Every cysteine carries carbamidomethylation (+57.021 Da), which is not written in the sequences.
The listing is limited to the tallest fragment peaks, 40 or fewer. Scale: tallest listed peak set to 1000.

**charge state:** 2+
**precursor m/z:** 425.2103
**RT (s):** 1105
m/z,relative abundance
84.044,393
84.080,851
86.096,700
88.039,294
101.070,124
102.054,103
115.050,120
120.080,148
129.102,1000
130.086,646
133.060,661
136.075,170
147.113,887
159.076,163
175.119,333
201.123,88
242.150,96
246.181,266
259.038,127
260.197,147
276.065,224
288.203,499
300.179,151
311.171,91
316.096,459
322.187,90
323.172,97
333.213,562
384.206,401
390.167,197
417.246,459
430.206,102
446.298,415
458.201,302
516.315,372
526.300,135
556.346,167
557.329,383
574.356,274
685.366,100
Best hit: DCQLSVK 0.99
Molecular formula: C34H60N10O13S
Error: -0.2 ppm
Cleavages seen: 5 of 6
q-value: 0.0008
Protein match: ATP phosphoribosyltransferase (KIW84_015875, A0A9D5H1A3)
Residues: 151-157
Organism: Pisum sativum
Order not fixed by the main ion series: D1-C2
Fragment ions:
ion	m/z
Q-17 immonium	84.04
K-17 immonium	84.08
L/I immonium	86.10
a1	88.04
Q immonium	101.07
y1-18	129.10
y1-17	130.09
y1	147.11
y2	246.18
b2	276.07
y3	333.21
y4	446.30
y5-18	556.35
y5-17	557.33
y5	574.36

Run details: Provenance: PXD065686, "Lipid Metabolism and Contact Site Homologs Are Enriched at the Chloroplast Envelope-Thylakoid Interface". This one is from Lathyrus oleraceus. Recorded for this sample: material: chloroplast membrane fraction; extract: sucrose gradient membrane fraction, in-gel tryptic digest. The peptides come from proteins digested with trypsin. The instrument used was Orbitrap Eclipse.